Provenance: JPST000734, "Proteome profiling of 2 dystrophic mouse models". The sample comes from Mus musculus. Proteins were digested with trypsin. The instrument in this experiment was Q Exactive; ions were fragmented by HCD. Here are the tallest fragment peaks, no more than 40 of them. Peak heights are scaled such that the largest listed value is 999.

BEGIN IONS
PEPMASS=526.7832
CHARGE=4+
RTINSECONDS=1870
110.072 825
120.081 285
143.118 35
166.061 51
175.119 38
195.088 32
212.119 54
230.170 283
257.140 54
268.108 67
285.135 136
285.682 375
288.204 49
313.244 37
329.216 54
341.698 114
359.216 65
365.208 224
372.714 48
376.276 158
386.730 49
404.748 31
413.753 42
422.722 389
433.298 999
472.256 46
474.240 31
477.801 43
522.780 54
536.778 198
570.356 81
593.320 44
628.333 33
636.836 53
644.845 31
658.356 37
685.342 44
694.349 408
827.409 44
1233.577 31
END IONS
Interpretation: [TMT6plex]-RK[Succinyl]DDVELSDFHGK[TMT6plex] (prob. 85%)
Modifications: a TMT 6/10/11-plex tag on the N-terminus, succinylation on K2 and a TMT 6/10/11-plex tag on K13; Molecular formula: C86[13C]8H148N22[15N]2O30; Matched intensity: 84%; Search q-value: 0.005; From protein: Pyruvate dehydrogenase phosphatase regulatory subunit, mitochondrial (Pdpr, Q7TSQ8); Location: 866-878; Protein's organism: Mus musculus; Observed mass: 2103.104 Da; Residues whose order the peaks leave open: R1-D3
Annotation:
110.072  imm H
120.081  imm F
195.088  internal HG
230.170  intact tag
257.140  internal FH-CO
285.135  internal FH
285.682  y3²⁺
359.216  y4²⁺
365.208  b3²⁺
376.276  y1
422.722  b4²⁺
433.298  y2
472.256  b5²⁺
536.778  b6²⁺
570.356  y3
593.320  b7²⁺
636.836  b8²⁺
685.342  b9-H2O²⁺
694.349  b9²⁺
827.409  b4-NH3